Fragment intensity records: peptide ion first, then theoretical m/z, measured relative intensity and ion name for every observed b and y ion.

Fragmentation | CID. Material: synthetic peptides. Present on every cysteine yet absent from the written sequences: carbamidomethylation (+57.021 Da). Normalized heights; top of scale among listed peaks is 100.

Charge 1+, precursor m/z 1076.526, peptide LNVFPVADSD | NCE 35
- 327.203 1 b3
- 407.141 2 y4
- 474.271 4 b4
- 571.324 4 b5
- 603.262 100 y6
- 670.392 15 b6
- 741.429 16 b7
- 750.330 34 y7
- 849.399 11 y8
- 856.456 17 b8
- 943.488 40 b9
- 963.442 3 y9

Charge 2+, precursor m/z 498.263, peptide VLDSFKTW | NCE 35
- 205.097 4 y1
- 213.160 30 b2
- 306.145 4 y2
- 328.187 11 b3
- 392.187 1 y6^2
- 415.219 6 b4
- 434.240 5 y3
- 448.729 2 y7^2
- 562.287 3 b5
- 581.308 7 y4
- 668.340 13 y5
- 690.382 2 b6
- 783.367 100 y6
- 791.430 9 b7
- 896.451 4 y7

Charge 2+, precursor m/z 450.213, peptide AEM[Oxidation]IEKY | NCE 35
- 182.081 71 y1
- 201.087 39 b2
- 310.176 48 y2
- 348.122 34 b3
- 350.173 44 y5^2
- 359.676 17 b6^2
- 414.694 20 y6^2
- 439.219 37 y3
- 461.206 19 b4
- 552.303 50 y4
- 590.249 93 b5
- 699.338 100 y5
- 718.344 92 b6
- 828.381 4 y6

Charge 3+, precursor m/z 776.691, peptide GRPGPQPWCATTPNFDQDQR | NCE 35
- 297.161 6 b6^2
- 303.178 14 y2
- 418.204 2 y3
- 438.727 4 b8^2
- 510.231 46 y8^2
- 518.743 8 b9^2
- 546.263 6 y4
- 554.261 17 b10^2
- 560.755 13 y9^2
- 593.315 13 b6
- 604.785 18 b11^2
- 611.278 3 y10^2
- 646.797 56 y11^2
- 655.309 67 b12^2
- 661.290 13 y5
- 690.368 2 b7
- 703.835 3 b13^2
- 726.812 6 y12^2
- 760.857 6 b14^2
- 808.358 8 y6
- 834.391 7 b15^2
- 868.378 14 y14^2
- 876.448 4 b8
- 891.904 6 b16^2
- 922.401 6 y7
- 932.408 2 y15^2
- 955.934 4 b17^2
- 1009.445 17 y17^2
- 1013.447 28 b18^2
- 1019.454 100 y8
- 1036.478 4 b9
- 1057.971 41 y18^2
- 1077.477 4 b19^2
- 1107.515 11 b10
- 1120.502 14 y9
- 1208.563 4 b11
- 1221.549 5 y10
- 1292.587 6 y11
- 1309.611 16 b12

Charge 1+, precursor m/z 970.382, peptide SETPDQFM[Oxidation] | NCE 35
- 313.122 2 y2
- 441.180 3 y3
- 653.260 100 y5
- 658.268 5 b6
- 754.308 19 y6
- 805.336 24 b7

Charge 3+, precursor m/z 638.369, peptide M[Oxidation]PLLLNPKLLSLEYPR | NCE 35
- 245.095 11 b2
- 272.172 11 y2
- 339.184 3 y5^2
- 358.180 18 b3
- 382.701 3 y6^2
- 435.235 32 y3
- 439.243 2 y7^2
- 462.273 5 b8^2
- 471.264 21 b4
- 495.785 5 y8^2
- 518.815 18 b9^2
- 559.832 3 y9^2
- 564.278 47 y4
- 575.357 8 b10^2
- 584.348 15 b5
- 608.358 31 y10^2
- 618.873 13 b11^2
- 665.380 37 y11^2
- 675.415 5 b12^2
- 677.362 26 y5
- 698.391 21 b6
- 721.922 94 y12^2
- 739.936 10 b13^2
- 764.394 77 y6
- 778.464 69 y13^2
- 795.443 3 b7
- 821.468 3 b14^2
- 835.006 100 y14^2
- 877.478 52 y7
- 883.532 61 y15^2
- 923.538 6 b8
- 990.562 37 y8
- 1036.622 3 b9
- 1215.710 3 y10

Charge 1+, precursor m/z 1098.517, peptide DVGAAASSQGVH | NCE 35
- 312.167 2 y3
- 414.198 5 b5
- 440.225 8 y4
- 485.235 12 b6
- 527.257 28 y5
- 572.267 10 b7
- 614.289 39 y6
- 659.299 6 b8
- 685.326 31 y7
- 756.363 28 y8
- 787.358 15 b9
- 827.401 21 y9
- 844.380 52 b10
- 884.422 55 y10
- 943.448 80 b11
- 983.490 100 y11

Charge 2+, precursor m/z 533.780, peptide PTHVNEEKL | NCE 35
- 199.108 4 b2
- 260.197 12 y2
- 336.167 6 b3
- 366.200 4 y6^2
- 389.239 22 y3
- 404.185 3 b7^2
- 435.235 77 b4
- 468.233 100 b8^2
- 485.254 22 y8^2
- 518.282 6 y4
- 549.278 3 b5
- 632.325 19 y5
- 678.321 25 b6
- 731.393 17 y6
- 807.363 42 b7
- 868.452 27 y7
- 935.458 9 b8
- 969.500 2 y8

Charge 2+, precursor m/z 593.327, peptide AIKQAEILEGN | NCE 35
- 185.128 3 b2
- 190.082 13 y2
- 313.223 2 b3
- 319.125 25 y3
- 432.209 90 y4
- 434.269 2 b8^2
- 441.282 4 b4
- 498.790 13 b9^2
- 501.267 8 y9^2
- 512.319 22 b5
- 527.301 12 b10^2
- 545.293 41 y5
- 557.809 3 y10^2
- 641.362 39 b6
- 674.336 22 y6
- 745.373 5 y7
- 754.446 100 b7
- 867.530 68 b8
- 873.431 14 y8
- 996.572 46 b9
- 1001.526 18 y9
- 1053.594 14 b10

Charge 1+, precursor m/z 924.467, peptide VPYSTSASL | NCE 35
- 290.171 1 y3
- 360.192 13 b3
- 377.203 2 y4
- 447.224 14 b4
- 478.251 6 y5
- 548.271 35 b5
- 565.283 19 y6
- 635.304 29 b6
- 706.341 100 b7
- 728.346 11 y7
- 793.373 67 b8
- 825.399 55 y8